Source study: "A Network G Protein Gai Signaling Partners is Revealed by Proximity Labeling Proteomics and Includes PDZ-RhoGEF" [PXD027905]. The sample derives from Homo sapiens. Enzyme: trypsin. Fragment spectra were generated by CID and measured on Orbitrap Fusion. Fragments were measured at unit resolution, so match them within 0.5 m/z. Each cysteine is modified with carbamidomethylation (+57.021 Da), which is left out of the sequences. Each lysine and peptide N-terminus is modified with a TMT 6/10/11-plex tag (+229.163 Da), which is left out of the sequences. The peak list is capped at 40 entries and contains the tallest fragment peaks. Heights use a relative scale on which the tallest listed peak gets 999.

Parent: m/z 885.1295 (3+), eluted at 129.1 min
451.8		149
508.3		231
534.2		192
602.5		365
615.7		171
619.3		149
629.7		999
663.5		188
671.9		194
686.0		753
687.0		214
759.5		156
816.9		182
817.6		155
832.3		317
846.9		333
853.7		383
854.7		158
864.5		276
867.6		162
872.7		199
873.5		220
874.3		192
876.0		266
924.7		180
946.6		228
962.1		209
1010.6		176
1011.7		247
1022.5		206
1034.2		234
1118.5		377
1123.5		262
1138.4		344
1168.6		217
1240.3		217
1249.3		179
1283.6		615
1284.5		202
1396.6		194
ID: KVSELNQLCTMEEVDMIR (0.99)
Modified residues: only the fixed ones; Formula: C106[13C]8H195N27[15N]2O36S3; Monoisotopic mass: 2652.3691 Da; Error: -0.9 ppm; Cleavages seen: 11 of 17; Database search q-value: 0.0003; From protein: Dedicator of cytokinesis protein 10 (DOCK10, Q96BY6); Organism: Homo sapiens; Neutral mass: 2652.367 Da
Annotated peaks:
451.8		149 (b4++)
508.3		231 (b5++)
534.2		192 (y4)
602.5		365 (unassigned)
615.7		171 (unassigned)
619.3		149 (unassigned)
629.7		999 (b7++)
663.5		188 (unassigned)
671.9		194 (unassigned)
686.0		753 (b8++)
687.0		214 (unassigned)
759.5		156 (unassigned)
816.9		182 (b10++)
817.6		155 (unassigned)
832.3		317 (unassigned)
846.9		333 (unassigned)
853.7		383 (unassigned)
854.7		158 (unassigned)
864.5		276 (unassigned)
867.6		162 (y14-H2O++)
872.7		199 (unassigned)
873.5		220 (unassigned)
874.3		192 (unassigned)
876.0		266 (unassigned)
924.7		180 (unassigned)
946.6		228 (b12++)
962.1		209 (unassigned)
1010.6		176 (unassigned)
1011.7		247 (unassigned)
1022.5		206 (y8)
1034.2		234 (y17++)
1118.5		377 (b15++)
1123.5		262 (y9)
1138.4		344 (unassigned)
1168.6		217 (unassigned)
1240.3		217 (b17++)
1249.3		179 (unassigned)
1283.6		615 (y10)
1284.5		202 (y10 isotope)
1396.6		194 (y11)